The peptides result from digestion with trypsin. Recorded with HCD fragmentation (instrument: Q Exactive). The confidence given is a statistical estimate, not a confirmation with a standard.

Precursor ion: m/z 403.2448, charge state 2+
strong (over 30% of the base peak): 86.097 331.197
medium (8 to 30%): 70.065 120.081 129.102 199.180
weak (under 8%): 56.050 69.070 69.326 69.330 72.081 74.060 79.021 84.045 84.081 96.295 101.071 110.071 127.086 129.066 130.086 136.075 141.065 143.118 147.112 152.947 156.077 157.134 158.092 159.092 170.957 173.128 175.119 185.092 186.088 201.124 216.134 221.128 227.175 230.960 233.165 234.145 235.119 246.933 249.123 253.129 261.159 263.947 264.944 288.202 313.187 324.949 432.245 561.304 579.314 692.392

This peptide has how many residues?
Its length is 7 residues.

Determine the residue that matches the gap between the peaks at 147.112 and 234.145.
The gap comes to 87.033. The residue that fits is serine (S), residue mass 87.032.

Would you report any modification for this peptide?
No modifications to list.

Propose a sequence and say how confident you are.
- IIFTPSK: confident

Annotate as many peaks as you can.
y1+ 147.11; y2+ 234.15; y3+ 331.20; y4+ 432.25; y5+ 579.31; y6+ 692.39; b2+ 227.18; y1-H2O+ 129.10; y1-NH3+ 130.09; y2-H2O+ 216.13; y3-H2O+ 313.19; y5-H2O+ 561.30; a2+ 199.18; PS internal 185.09; FT-CO internal 221.13; IF-CO internal 233.17; FT internal 249.12; IF internal 261.16; Imm-P 70.07; Imm-T 74.06; Imm-K-NH3 84.08; Imm-L/I 86.10; Imm-F 120.08

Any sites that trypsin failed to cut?
No missed sites.

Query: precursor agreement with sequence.
Theoretical m/z = 403.2445, thus error = +0.6 ppm.

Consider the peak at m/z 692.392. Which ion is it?
The ion at m/z 692.392 is y6+, corresponding to the last 6 residues (IFTPSK), charge 1+.

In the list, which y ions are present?
y1, y2, y3, y4, y5 and y6.